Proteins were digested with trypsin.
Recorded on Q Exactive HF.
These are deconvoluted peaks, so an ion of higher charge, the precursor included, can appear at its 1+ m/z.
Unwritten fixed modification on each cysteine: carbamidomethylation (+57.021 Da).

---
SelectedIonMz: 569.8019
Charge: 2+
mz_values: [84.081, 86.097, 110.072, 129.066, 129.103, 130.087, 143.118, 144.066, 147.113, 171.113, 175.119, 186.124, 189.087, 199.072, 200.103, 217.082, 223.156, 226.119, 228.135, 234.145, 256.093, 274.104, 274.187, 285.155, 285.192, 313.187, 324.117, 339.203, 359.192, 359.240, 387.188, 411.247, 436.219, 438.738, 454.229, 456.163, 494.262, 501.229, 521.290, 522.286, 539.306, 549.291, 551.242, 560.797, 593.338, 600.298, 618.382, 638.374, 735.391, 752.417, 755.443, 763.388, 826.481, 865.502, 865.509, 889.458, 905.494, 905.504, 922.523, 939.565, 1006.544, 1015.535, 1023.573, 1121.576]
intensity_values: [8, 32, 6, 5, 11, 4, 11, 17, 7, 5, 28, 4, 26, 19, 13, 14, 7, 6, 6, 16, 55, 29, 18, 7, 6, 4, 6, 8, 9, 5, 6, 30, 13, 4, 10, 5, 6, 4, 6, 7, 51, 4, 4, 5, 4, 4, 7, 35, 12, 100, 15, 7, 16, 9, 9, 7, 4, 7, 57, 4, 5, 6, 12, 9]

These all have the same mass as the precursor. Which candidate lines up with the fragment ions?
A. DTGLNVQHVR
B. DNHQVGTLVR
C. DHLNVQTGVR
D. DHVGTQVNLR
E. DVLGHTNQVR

A, that is, DTGLNVQHVR.

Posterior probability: 99%
Matched peaks: y1+ (175.119), y2+ (274.187), y3+ (411.247), y4+ (539.306), y5+ (638.374), y6+ (752.417), y7+ (865.502), y8+ (922.523), y9+ (1023.573), b2+ (217.082), b3+ (274.104), b4+ (387.188), b5+ (501.229), b6+ (600.298), y6-NH3+ (735.391), y8-NH3+ (905.494), y9-NH3+ (1006.544), b2-H2O+ (199.072), b3-H2O+ (256.093), a2+ (189.087), a4+ (359.192), prec-H2O++ (560.797), internal GL-CO (143.118), internal GL (171.113), internal LN (228.135), internal GLN (285.155), imm(L/I) (86.097), imm(H) (110.072)